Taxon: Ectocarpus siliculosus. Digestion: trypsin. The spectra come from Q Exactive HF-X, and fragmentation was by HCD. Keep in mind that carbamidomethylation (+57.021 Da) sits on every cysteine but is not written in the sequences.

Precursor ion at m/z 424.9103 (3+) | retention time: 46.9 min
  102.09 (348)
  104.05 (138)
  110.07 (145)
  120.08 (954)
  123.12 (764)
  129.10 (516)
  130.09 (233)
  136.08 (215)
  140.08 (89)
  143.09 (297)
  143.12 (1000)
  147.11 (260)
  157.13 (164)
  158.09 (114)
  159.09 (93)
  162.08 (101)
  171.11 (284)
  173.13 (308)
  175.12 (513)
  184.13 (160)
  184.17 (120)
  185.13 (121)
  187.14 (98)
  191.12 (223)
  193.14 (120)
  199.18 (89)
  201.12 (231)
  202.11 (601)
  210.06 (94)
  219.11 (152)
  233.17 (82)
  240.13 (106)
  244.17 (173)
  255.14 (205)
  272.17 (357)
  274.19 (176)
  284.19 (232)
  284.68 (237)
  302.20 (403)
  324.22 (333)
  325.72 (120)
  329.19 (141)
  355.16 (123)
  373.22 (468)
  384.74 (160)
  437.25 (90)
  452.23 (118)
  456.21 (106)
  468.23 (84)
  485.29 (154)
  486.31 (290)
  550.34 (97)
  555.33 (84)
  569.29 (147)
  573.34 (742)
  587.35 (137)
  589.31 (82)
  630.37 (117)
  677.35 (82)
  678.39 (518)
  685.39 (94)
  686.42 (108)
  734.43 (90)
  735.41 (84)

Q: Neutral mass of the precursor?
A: It comes to 1271.709 Da, via (m/z − 1.00728) × 3.

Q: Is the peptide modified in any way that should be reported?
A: No reportable modification.

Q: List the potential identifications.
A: EKDITLSLTPR (firm)

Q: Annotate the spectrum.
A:
175.12  y1
272.17  y2
373.22  y3
486.31  y4
573.34  y5
686.42  y6
158.09  y1-17
255.14  y2-17
555.33  y5-18
240.13  b2-18
355.16  b3-18
569.29  b5-18